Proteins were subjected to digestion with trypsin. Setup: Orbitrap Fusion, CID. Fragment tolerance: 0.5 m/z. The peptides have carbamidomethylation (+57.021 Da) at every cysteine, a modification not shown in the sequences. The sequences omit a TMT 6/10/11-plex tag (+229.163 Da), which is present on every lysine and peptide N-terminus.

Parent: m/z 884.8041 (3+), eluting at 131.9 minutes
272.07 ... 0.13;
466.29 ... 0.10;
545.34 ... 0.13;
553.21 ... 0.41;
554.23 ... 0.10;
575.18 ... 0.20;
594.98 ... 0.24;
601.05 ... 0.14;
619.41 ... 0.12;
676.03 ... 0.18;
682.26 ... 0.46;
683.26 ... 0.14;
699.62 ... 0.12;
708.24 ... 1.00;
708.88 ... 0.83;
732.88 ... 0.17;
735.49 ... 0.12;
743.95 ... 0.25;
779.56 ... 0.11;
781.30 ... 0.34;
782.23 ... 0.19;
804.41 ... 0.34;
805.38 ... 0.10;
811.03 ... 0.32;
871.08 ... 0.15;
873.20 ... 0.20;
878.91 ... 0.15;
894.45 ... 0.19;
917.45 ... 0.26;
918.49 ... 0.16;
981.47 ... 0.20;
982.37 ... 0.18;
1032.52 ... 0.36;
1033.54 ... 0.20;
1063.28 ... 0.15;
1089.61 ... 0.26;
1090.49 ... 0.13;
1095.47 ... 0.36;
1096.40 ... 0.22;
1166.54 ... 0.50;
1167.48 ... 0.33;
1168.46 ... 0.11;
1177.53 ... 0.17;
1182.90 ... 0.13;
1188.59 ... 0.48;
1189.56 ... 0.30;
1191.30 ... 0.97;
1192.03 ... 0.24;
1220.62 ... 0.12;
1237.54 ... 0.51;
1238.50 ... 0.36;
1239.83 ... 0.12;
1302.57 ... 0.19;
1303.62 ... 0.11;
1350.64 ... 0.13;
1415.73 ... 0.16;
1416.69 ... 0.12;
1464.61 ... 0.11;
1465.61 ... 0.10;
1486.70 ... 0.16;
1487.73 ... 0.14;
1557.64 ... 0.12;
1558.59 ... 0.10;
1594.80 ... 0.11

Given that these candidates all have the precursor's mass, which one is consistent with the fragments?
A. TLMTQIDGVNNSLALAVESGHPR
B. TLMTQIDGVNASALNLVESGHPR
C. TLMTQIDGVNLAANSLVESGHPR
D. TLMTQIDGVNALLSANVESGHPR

C, which is TLMTQIDGVNLAANSLVESGHPR. Count of matched b and y ions: 21 for A, 21 for B, 28 for C and 22 for D.

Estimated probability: 99%
Peak labels: y2 = 272.07, y4 = 466.29, b8 2+ = 545.34, y5 = 553.21, y5 iso1 = 554.23, y12 2+ = 619.41, y13 2+ = 676.03, y6 = 682.26, y6 iso1 = 683.26, b11 2+ = 708.24, y14 2+ = 732.88, b12 2+ = 743.95, b13 2+ = 779.56, y7 = 781.30, y7 iso1 = 782.23, b5 = 804.41, b5 iso1 = 805.38, y16 2+ = 811.03, b15-H2O 2+ = 871.08, precursor-H2O 3+ = 878.91, y8 = 894.45, b6 = 917.45, b6 iso1 = 918.49, y9 = 981.47, b7 = 1032.52, b7 iso1 = 1033.54, b8 = 1089.61, b8 iso1 = 1090.49, y10 = 1095.47, y10 iso1 = 1096.40, y11 = 1166.54, y11 iso1 = 1167.48, b9 = 1188.59, b9 iso1 = 1189.56, b21 2+ = 1191.30, y12 = 1237.54, y12 iso1 = 1238.50, b22 2+ = 1239.83, b10 = 1302.57, b10 iso1 = 1303.62, y13 = 1350.64, b11 = 1415.73, b11 iso1 = 1416.69, y14 = 1464.61, y14 iso1 = 1465.61, b12 = 1486.70, b12 iso1 = 1487.73, b13 = 1557.64, b13 iso1 = 1558.59